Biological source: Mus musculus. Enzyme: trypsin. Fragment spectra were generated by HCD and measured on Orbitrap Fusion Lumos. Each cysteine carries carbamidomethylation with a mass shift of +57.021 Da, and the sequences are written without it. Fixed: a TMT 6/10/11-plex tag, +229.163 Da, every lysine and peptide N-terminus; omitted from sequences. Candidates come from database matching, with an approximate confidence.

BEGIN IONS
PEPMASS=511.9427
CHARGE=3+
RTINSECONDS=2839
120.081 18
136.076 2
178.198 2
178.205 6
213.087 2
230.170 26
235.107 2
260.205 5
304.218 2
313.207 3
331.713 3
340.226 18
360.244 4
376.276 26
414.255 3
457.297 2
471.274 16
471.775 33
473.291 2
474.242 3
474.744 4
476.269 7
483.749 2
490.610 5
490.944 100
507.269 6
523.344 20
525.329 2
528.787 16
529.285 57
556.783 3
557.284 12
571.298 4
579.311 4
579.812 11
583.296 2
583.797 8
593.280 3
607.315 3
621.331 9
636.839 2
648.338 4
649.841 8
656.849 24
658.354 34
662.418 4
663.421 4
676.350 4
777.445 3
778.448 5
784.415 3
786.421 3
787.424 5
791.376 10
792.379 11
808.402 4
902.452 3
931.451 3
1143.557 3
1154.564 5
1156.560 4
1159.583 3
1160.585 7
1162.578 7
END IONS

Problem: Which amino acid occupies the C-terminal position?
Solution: K (lysine).

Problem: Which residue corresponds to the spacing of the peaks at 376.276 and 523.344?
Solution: Spacing 147.068 -> phenylalanine (F), residue mass 147.068.

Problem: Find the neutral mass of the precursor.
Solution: The expression (m/z − 1.00728) × 3 evaluates to 1532.806 Da.

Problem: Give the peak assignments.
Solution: 376.276 y1 | 523.344 y2 | 340.226 y3^2 | 471.274 y5^2 | 528.787 y6^2 | 579.311 y7^2 | 593.280 b3 | 662.418 y3-NH3 | 331.713 y3-NH3^2 | 777.445 y4-NH3 | 414.255 b2-CH4SO | 529.285 b3-CH4SO | 676.350 b4-CH4SO | 791.376 b5-CH4SO | 490.610 p-CH4SO^3 | 120.081 immonium F | 230.170 tag ion

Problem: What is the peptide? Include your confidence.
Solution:
- M(ox)TDFDRFK (confident)

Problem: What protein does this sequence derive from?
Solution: Large ribosomal subunit protein eL14 (Rpl14, Q9CR57), residues 104 to 111 (shared; other genes: 1).

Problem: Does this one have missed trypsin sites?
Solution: 1, C-terminal to R6.